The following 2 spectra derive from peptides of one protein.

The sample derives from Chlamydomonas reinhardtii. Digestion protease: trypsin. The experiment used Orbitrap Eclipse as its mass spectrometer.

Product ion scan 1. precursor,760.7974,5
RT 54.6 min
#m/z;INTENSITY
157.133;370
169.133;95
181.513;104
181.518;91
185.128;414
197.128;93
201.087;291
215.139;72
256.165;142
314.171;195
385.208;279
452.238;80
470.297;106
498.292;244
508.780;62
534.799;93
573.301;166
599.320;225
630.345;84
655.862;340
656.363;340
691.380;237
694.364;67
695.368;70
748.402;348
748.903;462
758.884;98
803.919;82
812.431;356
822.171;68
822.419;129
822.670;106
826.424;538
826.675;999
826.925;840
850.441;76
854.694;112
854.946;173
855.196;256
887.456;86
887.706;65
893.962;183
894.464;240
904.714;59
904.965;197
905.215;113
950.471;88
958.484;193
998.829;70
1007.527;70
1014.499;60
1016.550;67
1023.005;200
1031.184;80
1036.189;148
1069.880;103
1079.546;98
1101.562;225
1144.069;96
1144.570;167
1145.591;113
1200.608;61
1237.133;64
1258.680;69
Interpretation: ALAELPVLQEQHALEIEEYQNAIEETVTRHLGR, confident
Assignments: b14-NH3^2 = 748.903 | b2 = 185.128 | a2 = 157.133 | y14^2 = 812.431 | y13^2 = 748.402 | y11^2 = 655.862 | y11^2 iso1 = 656.363 | AE internal = 201.087 | b4 = 385.208 | b5 = 498.292 | y15^2 iso1 = 894.464 | y12^2 = 691.380 | y28^3 = 1101.562 | y10^2 = 599.320 | y17^2 = 1023.005 | LAE internal = 314.171 | y16^2 = 958.484 | y15^2 = 893.962 | b20-NH3^2 = 1144.570 | y26^3 = 1036.189 | b3 = 256.165 | a5 = 470.297 | y18^2 = 1079.546 | y19^2 = 1144.069 | PV-CO internal = 169.133 | PV internal = 197.128 | y9^2 = 534.799 | y14-NH3^2 = 803.919 | b18^2 = 1007.527 | PVLQEQ internal = 695.368 | y20^2 = 1200.608 | y17-NH3^2 = 1014.499

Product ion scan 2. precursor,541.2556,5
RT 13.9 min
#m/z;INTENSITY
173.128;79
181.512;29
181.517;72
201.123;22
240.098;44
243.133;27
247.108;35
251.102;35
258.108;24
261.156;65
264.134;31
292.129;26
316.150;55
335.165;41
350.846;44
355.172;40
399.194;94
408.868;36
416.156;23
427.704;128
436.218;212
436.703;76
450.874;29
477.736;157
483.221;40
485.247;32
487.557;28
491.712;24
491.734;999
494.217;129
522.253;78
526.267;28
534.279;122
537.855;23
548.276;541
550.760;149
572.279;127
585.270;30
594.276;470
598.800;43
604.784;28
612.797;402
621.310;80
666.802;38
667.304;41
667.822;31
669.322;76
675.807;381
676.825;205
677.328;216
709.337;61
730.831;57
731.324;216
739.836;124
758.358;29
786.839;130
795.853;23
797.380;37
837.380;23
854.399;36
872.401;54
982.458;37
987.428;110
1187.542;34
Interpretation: NRNHFQGQIEQYSIDYHSSHNK, confident
Assignments: b8^2 = 491.734 | b9^2 = 548.276 | y10^2 = 594.276 | b10^2 = 612.797 | y11^2 = 675.807 | y12-NH3^2 = 731.324 | b11^2 iso1 = 677.328 | b11^2 = 676.825 | y9^2 = 550.760 | y8^2 = 494.217 | b7^2 = 427.704 | y5 = 572.279 | y12^2 = 739.836 | y8 = 987.428 | b6^2 = 399.194 | SI-CO internal = 173.128 | b4 = 522.253 | y7^2 = 436.703 | b5 = 669.322 | y2 = 261.156 | y6 = 709.337 | y12-H2O^2 = 730.831 | SID internal = 316.150 | y7 = 872.401 | EQ-H2O internal = 240.098 | y11-H2O^2 iso1 = 667.304 | b5^2 = 335.165 | b8-NH3^2 = 483.221 | y6^2 = 355.172 | y11-H2O^2 = 666.802 | b6 = 797.380 | b8 = 982.458 | b10^3 = 408.868 | b7 = 854.399 | YS internal = 251.102 | y10 = 1187.542 | y4 = 485.247 | QY-CO internal = 264.134 | b11-H2O^2 = 667.822 | y10-H2O^2 = 585.270 | y11^3 = 450.874 | b12^2 = 758.358 | IE internal = 243.133 | QY internal = 292.129 | EQ internal = 258.108 | b7-NH3 = 837.380 | parent-NH3^5 = 537.855 | DYH internal = 416.156 | SI internal = 201.123

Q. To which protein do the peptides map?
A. Uncharacterized protein (CHLRE_12g531800v5, A8IVW2).

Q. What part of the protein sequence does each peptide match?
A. NRNHFQGQIEQYSIDYHSSHNK (45-66), ALAELPVLQEQHALEIEEYQNAIEETVTRHLGR (67-99).

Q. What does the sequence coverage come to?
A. 55 out of 507 residues (11%).